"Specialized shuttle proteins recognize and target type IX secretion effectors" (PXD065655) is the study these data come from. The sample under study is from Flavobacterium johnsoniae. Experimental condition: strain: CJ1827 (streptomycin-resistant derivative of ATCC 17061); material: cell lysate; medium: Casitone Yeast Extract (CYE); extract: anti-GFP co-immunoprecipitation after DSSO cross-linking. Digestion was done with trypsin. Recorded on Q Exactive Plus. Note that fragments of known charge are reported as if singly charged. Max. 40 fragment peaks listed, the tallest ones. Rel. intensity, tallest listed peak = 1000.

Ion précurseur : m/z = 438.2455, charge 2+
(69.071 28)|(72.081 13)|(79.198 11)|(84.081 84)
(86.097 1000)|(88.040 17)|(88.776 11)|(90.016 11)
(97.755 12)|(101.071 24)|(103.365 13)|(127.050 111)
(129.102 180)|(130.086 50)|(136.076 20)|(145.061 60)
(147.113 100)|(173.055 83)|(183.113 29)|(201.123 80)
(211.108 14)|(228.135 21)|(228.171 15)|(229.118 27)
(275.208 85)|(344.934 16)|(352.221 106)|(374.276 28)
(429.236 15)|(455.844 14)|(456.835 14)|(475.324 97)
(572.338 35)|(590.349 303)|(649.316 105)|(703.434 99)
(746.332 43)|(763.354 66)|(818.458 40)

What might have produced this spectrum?
GDIDTVKK
Confidence in the match: near certain

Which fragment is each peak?
86.097 = imm. L/I | 590.349 = y5 | 129.102 = y1-H2O | 352.221 = y6^2 | 147.113 = y1 | 703.434 = y6 | 475.324 = y4 | 275.208 = y2 | 84.081 = imm. K-NH3 | 173.055 = b2 | 201.123 = internal TV | 145.061 = a2 | 130.086 = y1-NH3 | 818.458 = y7 | 572.338 = y5-H2O | 183.113 = internal TV-H2O | 374.276 = y3 | 229.118 = internal DI | 88.040 = imm. D | 429.236 = parent-H2O^2 | 228.171 = internal VK | 72.081 = imm. V

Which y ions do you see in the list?
y1, y2, y3, y4, y5, y6 and y7.

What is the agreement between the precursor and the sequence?
The deviation from the calculated m/z of 438.2453 is +0.5 ppm.

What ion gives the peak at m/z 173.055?
Peak at m/z 173.055, assigned b2: the first 2 residues (GD), charge 1+.

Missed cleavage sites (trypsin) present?
Missed cleavages: 1; C-terminal to K7.